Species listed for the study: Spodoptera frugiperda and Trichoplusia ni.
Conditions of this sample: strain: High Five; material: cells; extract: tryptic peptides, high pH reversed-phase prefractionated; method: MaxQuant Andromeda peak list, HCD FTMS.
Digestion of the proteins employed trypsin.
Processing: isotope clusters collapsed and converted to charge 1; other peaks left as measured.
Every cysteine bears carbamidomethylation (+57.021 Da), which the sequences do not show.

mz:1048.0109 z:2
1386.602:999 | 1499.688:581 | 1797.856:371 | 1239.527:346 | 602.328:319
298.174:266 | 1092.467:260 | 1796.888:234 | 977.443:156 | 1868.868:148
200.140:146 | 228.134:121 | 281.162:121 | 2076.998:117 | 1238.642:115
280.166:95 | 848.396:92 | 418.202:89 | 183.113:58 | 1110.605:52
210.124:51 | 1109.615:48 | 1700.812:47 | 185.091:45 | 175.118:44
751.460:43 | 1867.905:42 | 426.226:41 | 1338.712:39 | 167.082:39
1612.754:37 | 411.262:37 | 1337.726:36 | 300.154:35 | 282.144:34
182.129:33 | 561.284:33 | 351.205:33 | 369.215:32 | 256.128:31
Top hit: QVAPSIIFFDEMDAIGGER
P(correct): 0.99
Could also be: none
PTMs: none | Calculated mass: 2094.0092 Da | Backbone bonds with an ion: 11 of 18 | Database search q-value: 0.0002
Peak identities:
1386.602:999 <y12> | 1499.688:581 <y13> | 1797.856:371 <unknown> | 1239.527:346 <y11> | 602.328:319 <y6>
298.174:266 <unknown> | 1092.467:260 <y10> | 1796.888:234 <unknown> | 977.443:156 <y9> | 1868.868:148 <unknown>
200.140:146 <a2> | 228.134:121 <b2> | 281.162:121 <b3-H2O> | 2076.998:117 <unknown> | 1238.642:115 <unknown>
280.166:95 <unknown> | 848.396:92 <y8> | 418.202:89 <y4> | 183.113:58 <unknown> | 1110.605:52 <unknown>
210.124:51 <b2-H2O> | 1109.615:48 <unknown> | 1700.812:47 <unknown> | 185.091:45 <PS internal> | 175.118:44 <y1>
751.460:43 <unknown> | 1867.905:42 <y17> | 426.226:41 <unknown> | 1338.712:39 <unknown> | 167.082:39 <PS-H2O internal>
1612.754:37 <y14> | 411.262:37 <PSII internal> | 1337.726:36 <unknown> | 300.154:35 <DAI internal> | 282.144:34 <b3-NH3>
182.129:33 <unknown> | 561.284:33 <unknown> | 351.205:33 <unknown> | 369.215:32 <APSI internal> | 256.128:31 <APS internal>